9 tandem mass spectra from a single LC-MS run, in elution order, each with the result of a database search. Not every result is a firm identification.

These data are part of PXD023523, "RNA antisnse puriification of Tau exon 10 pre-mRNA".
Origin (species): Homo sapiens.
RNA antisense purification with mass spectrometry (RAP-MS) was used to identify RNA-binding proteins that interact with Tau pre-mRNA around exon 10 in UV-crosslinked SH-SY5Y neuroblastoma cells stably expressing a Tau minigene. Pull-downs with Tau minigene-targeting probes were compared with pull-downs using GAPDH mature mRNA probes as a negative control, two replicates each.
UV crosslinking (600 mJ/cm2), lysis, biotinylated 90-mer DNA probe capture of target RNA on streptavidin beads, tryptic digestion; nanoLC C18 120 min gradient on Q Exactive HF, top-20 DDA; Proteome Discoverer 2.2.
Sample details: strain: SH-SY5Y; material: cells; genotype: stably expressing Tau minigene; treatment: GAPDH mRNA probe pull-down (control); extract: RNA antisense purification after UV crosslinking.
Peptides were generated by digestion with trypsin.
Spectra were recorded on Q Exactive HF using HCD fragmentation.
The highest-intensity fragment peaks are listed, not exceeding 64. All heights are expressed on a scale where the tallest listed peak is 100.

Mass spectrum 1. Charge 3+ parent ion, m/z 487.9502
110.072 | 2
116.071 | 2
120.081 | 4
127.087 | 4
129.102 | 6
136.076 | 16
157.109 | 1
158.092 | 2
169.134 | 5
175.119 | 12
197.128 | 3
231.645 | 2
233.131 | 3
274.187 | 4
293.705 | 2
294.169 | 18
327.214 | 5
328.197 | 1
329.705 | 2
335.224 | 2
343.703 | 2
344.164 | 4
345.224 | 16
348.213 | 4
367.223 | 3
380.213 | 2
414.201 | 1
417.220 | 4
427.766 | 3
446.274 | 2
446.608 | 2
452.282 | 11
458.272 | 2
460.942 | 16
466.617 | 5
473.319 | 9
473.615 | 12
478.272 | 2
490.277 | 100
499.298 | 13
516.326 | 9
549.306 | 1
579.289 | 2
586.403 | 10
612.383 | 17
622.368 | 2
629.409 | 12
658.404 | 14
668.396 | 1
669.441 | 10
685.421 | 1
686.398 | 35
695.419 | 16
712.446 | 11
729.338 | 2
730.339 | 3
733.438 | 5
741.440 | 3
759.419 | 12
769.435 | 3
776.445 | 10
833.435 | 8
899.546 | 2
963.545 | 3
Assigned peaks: 490.277 (b4) | 686.398 (b6) | 294.169 (b5²⁺) | 612.383 (y5-NH3) | 345.224 (y3) | 136.076 (Y immonium) | 658.404 (a6) | 499.298 (y4-NH3) | 175.119 (y1) | 759.419 (y6-NH3) | 629.409 (y5) | 712.446 (y6-CH4SO) | 776.445 (y6) | 516.326 (y4) | 833.435 (b7) | 466.617 (parent-CH4SO³⁺) | 169.134 (int(PV-CO)) | 327.214 (b3) | 417.220 (b7²⁺) | 274.187 (y2) | 127.087 (b2-NH3²⁺) | 344.164 (int(PVM[Oxidation])) | 769.435 (b7-CH4SO) | 197.128 (int(PV)) | 343.703 (b6²⁺) | 478.272 (y8-NH3²⁺) | 158.092 (y1-NH3) | 380.213 (y6-NH3²⁺) | 328.197 (y3-NH3) | 157.109 (y1-H2O)
Peptide candidates:
- RIGYPVM[Oxidation]IK[Carbamyl]AVR (confidence 90%)
PTMs: oxidation on M7 and carbamylation on K9
Calculated monoisotopic mass: 1460.8286 Da
Explained intensity: 70%
Bonds covered: 9 of 11
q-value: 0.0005
Precursor neutral mass: 1460.829 Da
Order not fixed by the main ion series: R1-G3

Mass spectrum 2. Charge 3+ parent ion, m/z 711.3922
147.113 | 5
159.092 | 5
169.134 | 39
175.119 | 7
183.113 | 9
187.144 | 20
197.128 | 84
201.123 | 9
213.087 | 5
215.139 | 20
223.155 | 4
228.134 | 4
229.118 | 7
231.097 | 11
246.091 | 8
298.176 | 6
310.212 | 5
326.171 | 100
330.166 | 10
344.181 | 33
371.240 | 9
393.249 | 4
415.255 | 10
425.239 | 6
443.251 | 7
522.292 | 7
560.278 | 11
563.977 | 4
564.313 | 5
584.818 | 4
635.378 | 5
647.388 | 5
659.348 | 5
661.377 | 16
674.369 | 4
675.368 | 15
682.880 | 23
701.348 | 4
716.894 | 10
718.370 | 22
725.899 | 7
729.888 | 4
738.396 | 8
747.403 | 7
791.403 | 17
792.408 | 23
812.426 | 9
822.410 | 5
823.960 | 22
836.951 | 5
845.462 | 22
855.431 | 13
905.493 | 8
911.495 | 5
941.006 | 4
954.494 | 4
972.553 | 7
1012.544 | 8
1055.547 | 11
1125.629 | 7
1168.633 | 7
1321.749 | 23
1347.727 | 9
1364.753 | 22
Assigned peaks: 326.171 (b3-H2O) | 197.128 (b2-H2O) | 344.181 (b3) | 682.880 (y12²⁺) | 845.462 (y15²⁺) | 1364.753 (y12) | 718.370 (y6) | 215.139 (b2) | 187.144 (a2) | 855.431 (y7) | 1055.547 (y9) | 231.097 (int(TE)) | 330.166 (int(TEV)) | 415.255 (a4) | 183.113 (int(TV-H2O)) | 201.123 (int(TV)) | 1347.727 (y12-NH3) | 738.396 (y13-H2O²⁺) | 747.403 (y13²⁺) | 522.292 (b5-H2O) | 229.118 (int(EV)) | 1168.633 (y10) | 443.251 (b4) | 425.239 (b4-H2O) | 635.378 (int(PVEPVL)) | 647.388 (int(PVLTVH)) | 310.212 (int(PVL)) | 836.951 (y15-NH3²⁺) | 147.113 (y1) | 213.087 (int(TE-H2O)) | 941.006 (b17-H2O²⁺) | 701.348 (y6-NH3) | 954.494 (y8) | 674.369 (y12-NH3²⁺) | 584.818 (y10²⁺)
Peptide candidates:
- LTEVPVEPVLTVHPESK[Carbamyl]SK (confidence 85%)
PTMs: carbamylation on K17
Calculated monoisotopic mass: 2131.1525 Da
Explained intensity: 64%
Bonds covered: 11 of 18
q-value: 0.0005
Precursor neutral mass: 2131.155 Da
Order not fixed by the main ion series: L1-T2, P5-V6, P8-V9, P14-S18

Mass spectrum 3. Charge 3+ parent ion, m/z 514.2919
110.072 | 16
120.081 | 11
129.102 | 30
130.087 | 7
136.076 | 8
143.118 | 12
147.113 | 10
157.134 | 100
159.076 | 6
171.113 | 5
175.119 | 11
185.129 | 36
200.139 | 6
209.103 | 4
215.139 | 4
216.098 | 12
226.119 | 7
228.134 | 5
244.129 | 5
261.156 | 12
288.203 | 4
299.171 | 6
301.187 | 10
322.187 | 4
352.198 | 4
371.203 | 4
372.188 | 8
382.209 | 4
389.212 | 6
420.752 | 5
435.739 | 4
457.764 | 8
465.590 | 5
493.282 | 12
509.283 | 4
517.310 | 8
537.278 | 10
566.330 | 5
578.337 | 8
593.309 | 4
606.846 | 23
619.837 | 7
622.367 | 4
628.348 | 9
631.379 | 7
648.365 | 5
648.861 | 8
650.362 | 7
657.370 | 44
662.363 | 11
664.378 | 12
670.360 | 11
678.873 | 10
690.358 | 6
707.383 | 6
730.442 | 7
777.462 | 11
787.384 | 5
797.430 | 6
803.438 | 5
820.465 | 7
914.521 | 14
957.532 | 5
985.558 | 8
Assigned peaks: no ion series assigned
Peptide candidates: unknown
Precursor neutral mass: 1539.854 Da

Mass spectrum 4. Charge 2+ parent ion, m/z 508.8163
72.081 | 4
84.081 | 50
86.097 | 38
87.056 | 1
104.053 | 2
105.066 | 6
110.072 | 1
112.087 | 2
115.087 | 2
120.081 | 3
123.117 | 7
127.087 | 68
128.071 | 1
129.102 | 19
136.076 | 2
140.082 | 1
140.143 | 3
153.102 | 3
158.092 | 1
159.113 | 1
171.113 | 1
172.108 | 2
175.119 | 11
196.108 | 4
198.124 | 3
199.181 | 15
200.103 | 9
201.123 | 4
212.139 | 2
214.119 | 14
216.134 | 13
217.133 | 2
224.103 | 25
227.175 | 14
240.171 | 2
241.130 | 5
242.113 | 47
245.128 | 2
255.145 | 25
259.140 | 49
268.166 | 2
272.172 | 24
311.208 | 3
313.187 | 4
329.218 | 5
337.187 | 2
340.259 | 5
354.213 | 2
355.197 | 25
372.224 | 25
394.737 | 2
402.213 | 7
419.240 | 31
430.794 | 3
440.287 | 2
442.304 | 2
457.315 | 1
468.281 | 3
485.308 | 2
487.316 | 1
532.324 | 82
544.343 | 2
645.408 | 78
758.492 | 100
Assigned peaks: 758.492 (y6) | 532.324 (y4) | 645.408 (y5) | 259.140 (b2) | 242.113 (b2-NH3) | 86.097 (L/I immonium) | 419.240 (y3) | 255.145 (y2-NH3) | 355.197 (b3-NH3) | 372.224 (b3) | 272.172 (y2) | 199.181 (int(LI-CO)) | 227.175 (int(LI)) | 175.119 (y1) | 402.213 (y3-NH3) | 340.259 (int(LIL)) | 241.130 (b2-H2O) | 120.081 (F immonium) | 468.281 (b4-NH3) | 217.133 (int(FP-CO)) | 485.308 (b4) | 245.128 (int(FP)) | 354.213 (b3-H2O) | 112.087 (R-NH3 immonium) | 457.315 (a4) | 158.092 (y1-NH3)
Peptide candidates:
- SK[Carbamyl]LILFPR (confidence 85%)
PTMs: carbamylation on K2
Calculated monoisotopic mass: 1015.6179 Da
Explained intensity: 68%
Bonds covered: 6 of 7
Precursor neutral mass: 1015.618 Da
Order not fixed by the main ion series: S1-K2

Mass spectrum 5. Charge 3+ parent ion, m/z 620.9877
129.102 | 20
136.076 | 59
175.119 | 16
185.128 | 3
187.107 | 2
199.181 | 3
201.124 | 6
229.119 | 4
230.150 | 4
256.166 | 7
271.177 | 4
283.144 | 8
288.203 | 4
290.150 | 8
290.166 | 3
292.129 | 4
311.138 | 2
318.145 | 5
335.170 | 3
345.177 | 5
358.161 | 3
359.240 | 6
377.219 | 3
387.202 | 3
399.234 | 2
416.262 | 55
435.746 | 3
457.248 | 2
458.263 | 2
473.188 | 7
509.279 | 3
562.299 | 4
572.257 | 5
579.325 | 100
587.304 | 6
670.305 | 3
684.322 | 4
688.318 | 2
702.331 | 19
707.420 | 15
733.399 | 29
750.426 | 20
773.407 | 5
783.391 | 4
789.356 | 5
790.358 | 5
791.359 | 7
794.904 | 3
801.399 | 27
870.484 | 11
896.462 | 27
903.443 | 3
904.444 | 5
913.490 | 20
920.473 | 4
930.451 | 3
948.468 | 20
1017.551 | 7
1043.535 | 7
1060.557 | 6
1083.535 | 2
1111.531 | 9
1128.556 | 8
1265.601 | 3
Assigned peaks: 579.325 (y5) | 136.076 (Y immonium) | 416.262 (y4) | 733.399 (y6-NH3) | 896.462 (y7-NH3) | 801.399 (b7) | 948.468 (b8) | 750.426 (y6) | 913.490 (y7) | 702.331 (b6) | 175.119 (y1) | 1111.531 (b9) | 283.144 (int(FY-CO)) | 473.188 (int(DIED)) | 1043.535 (y8-NH3) | 359.240 (y3) | 1060.557 (y8) | 201.124 (int(DI-CO)) | 587.304 (b5) | 345.177 (b3) | 773.407 (a7) | 288.203 (y2) | 783.391 (b7-H2O) | 230.150 (b2) | 229.119 (int(DI)) | 562.299 (y5-NH3) | 684.322 (b6-H2O) | 271.177 (y2-NH3) | 920.473 (a8) | 292.129 (int(YGA)) | 930.451 (b8-H2O) | 290.166 (y5²⁺) | 335.170 (int(YK[Carbamyl])) | 358.161 (int(DIE)) | 1265.601 (b10-NH3) | 185.128 (int(AI)) | 311.138 (int(FY)) | 458.263 (b4) | 1083.535 (a9) | 399.234 (y4-NH3) | 457.248 (y7²⁺)
Peptide candidates:
- TKDIEDVFYK[Carbamyl]YGAIR (confidence 90%)
PTMs: carbamylation on K10
Calculated monoisotopic mass: 1859.9418 Da
Explained intensity: 80%
Bonds covered: 13 of 14
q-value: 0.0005
Precursor neutral mass: 1859.941 Da
Order not fixed by the main ion series: T1-K2

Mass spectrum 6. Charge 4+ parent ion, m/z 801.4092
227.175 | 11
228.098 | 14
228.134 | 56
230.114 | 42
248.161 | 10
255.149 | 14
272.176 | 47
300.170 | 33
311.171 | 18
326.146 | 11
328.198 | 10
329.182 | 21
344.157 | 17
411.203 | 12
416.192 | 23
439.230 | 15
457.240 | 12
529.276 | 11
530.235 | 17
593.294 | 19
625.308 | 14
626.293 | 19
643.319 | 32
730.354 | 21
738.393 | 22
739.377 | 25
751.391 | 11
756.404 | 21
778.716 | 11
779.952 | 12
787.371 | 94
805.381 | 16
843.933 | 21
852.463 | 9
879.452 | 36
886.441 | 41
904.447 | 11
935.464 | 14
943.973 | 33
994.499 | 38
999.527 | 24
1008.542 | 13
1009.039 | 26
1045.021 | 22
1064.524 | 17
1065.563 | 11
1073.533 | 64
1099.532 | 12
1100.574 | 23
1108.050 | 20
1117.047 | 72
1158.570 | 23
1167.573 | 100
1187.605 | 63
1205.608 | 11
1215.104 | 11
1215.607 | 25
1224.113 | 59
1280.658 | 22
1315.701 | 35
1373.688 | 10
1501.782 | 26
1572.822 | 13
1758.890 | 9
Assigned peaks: no ion series assigned
Peptide candidates: none found
Precursor neutral mass: 3201.608 Da

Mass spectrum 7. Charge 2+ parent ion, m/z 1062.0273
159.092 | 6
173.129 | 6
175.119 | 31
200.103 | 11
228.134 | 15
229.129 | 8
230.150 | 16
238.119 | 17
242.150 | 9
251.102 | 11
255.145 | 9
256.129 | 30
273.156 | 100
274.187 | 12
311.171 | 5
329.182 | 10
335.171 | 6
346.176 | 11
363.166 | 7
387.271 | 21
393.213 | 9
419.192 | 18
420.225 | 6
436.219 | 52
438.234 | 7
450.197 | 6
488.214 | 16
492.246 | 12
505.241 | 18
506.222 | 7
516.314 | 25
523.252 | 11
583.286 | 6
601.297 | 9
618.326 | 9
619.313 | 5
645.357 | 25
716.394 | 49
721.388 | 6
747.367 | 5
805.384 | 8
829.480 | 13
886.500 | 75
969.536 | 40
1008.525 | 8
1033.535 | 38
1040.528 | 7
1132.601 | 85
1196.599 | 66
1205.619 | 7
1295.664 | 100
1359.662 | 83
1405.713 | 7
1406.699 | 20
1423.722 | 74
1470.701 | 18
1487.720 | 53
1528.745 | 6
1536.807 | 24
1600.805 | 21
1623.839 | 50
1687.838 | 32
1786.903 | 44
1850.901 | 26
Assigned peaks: 273.156 (b2) | 1295.664 (y11-CH4SO) | 1132.601 (y10-CH4SO) | 1359.662 (y11) | 886.500 (y8) | 1423.722 (y12-CH4SO) | 1196.599 (y10) | 1487.720 (y12) | 436.219 (b3) | 1623.839 (y14-CH4SO) | 716.394 (y6) | 1786.903 (y15-CH4SO) | 969.536 (y9-CH4SO) | 1033.535 (y9) | 1687.838 (y14) | 175.119 (y1) | 256.129 (b2-NH3) | 1850.901 (y15) | 516.314 (y4) | 645.357 (y5) | 1536.807 (y13-CH4SO) | 1600.805 (y13) | 387.271 (y3) | 419.192 (b3-NH3) | 505.241 (b4-H2O) | 1470.701 (y12-NH3) | 829.480 (y7) | 274.187 (y2) | 492.246 (int(YSLQ)) | 251.102 (int(YS)) | 523.252 (b4) | 329.182 (int(SLQ)) | 618.326 (b5-H2O) | 242.150 (int(LQ)) | 255.145 (b2-H2O) | 506.222 (b4-NH3) | 335.171 (int(K[Carbamyl]Y)) | 311.171 (int(SLQ-H2O)) | 747.367 (b6-NH3) | 619.313 (b5-NH3)
Peptide candidates:
- TK[Carbamyl]YSLQYYM[Oxidation]GLAEELVR (confidence 85%)
PTMs: carbamylation on K2 and oxidation on M9
Calculated monoisotopic mass: 2122.0405 Da
Explained intensity: 85%
Bonds covered: 15 of 16
Precursor neutral mass: 2122.040 Da
Order not fixed by the main ion series: T1-K2

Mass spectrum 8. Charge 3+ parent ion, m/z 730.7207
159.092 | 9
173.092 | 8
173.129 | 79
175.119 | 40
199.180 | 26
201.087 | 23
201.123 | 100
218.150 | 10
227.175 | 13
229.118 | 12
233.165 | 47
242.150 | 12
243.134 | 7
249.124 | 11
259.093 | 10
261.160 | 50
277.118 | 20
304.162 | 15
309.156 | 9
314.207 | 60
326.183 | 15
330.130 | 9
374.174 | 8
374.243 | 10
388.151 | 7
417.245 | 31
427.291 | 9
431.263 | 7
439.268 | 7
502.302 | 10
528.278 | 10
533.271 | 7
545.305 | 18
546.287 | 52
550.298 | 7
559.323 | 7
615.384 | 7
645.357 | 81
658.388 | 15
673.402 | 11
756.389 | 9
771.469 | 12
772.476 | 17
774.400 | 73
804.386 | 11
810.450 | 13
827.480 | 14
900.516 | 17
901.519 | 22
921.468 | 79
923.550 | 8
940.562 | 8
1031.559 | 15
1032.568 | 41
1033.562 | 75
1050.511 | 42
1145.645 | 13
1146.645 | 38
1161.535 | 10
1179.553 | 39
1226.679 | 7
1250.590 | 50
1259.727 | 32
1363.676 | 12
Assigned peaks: 201.123 (int(EV-CO)) | 645.357 (y5) | 921.468 (y7) | 774.400 (y6) | 546.287 (y4) | 261.160 (b2) | 1250.590 (y10) | 233.165 (a2) | 1050.511 (y8) | 175.119 (y1) | 1179.553 (y9) | 417.245 (y3) | 201.087 (int(AE)) | 277.118 (int(EF)) | 326.183 (int(GPK[Carbamyl])) | 304.162 (y2) | 827.480 (b7) | 810.450 (b7-NH3) | 1363.676 (y11) | 229.118 (int(EV)) | 242.150 (int(LQ)) | 249.124 (int(EF-CO)) | 502.302 (b4) | 374.243 (b3) | 1161.535 (y9-H2O) | 528.278 (y4-H2O) | 259.093 (int(EE)) | 330.130 (int(AEE)) | 756.389 (y6-H2O) | 940.562 (b8) | 173.092 (int(AE-CO)) | 243.134 (int(EL)) | 439.268 (int(GPK[Carbamyl]I)) | 559.323 (b5)
Peptide candidates:
- LFLQGPK[Carbamyl]IAEEFEVELER (confidence 90%)
PTMs: carbamylation on K7
Calculated monoisotopic mass: 2189.1368 Da
Explained intensity: 60%
Bonds covered: 15 of 17
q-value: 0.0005
Precursor neutral mass: 2189.140 Da
Order not fixed by the main ion series: L1-F2, P6-K7

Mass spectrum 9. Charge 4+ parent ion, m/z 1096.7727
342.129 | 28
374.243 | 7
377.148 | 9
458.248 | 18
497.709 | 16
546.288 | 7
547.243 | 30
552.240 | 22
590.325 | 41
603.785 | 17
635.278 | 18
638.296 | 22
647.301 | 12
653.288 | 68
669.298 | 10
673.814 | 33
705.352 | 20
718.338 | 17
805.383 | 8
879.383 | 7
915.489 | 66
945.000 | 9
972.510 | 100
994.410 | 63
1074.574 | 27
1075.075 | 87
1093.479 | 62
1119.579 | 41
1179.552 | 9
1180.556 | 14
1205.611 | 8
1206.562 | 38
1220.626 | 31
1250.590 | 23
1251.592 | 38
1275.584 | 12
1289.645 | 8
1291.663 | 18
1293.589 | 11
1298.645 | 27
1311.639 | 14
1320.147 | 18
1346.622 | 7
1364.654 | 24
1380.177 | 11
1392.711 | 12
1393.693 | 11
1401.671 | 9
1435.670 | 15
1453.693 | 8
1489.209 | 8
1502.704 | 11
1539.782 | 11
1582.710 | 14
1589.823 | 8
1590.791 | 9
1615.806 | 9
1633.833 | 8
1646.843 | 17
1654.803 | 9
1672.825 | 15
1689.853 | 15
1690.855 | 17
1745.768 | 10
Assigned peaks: 972.510 (y9) | 653.288 (b6) | 915.489 (y8) | 994.410 (b9) | 1093.479 (b10) | 1119.579 (y10) | 590.325 (y5) | 1206.562 (b11) | 673.814 (b13-H2O²⁺) | 1220.626 (y11) | 547.243 (b10²⁺) | 342.129 (int(PED)) | 552.240 (b5) | 638.296 (b12-H2O²⁺) | 705.352 (y6) | 1320.147 (y23²⁺) | 1291.663 (y12) | 635.278 (b6-H2O) | 458.248 (y8²⁺) | 718.338 (b14²⁺) | 603.785 (b11²⁺) | 497.709 (b9²⁺) | 1435.670 (b14) | 1582.710 (b15) | 1311.639 (y23-NH3²⁺) | 1275.584 (b12-H2O) | 647.301 (b12²⁺) | 1392.711 (y13) | 1293.589 (b12) | 1539.782 (y14) | 1745.768 (b16) | 1401.671 (y24²⁺) | 377.148 (int(SAAM[Oxidation])) | 1654.803 (y15) | 1346.622 (b13-H2O) | 879.383 (b8)
Peptide candidates:
- HGEEVTPEDVLSAAM[Oxidation]YPDVFAHFK[Carbamyl]DFTATFGPLDSLNTR (confidence 85%)
PTMs: oxidation on M15 and carbamylation on K24
Calculated monoisotopic mass: 4383.0430 Da
Explained intensity: 68%
Bonds covered: 20 of 38
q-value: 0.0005
Precursor neutral mass: 4383.062 Da
Order not fixed by the main ion series: H1-V5, P7-E8, P17-K24, P32-L33, S35-R39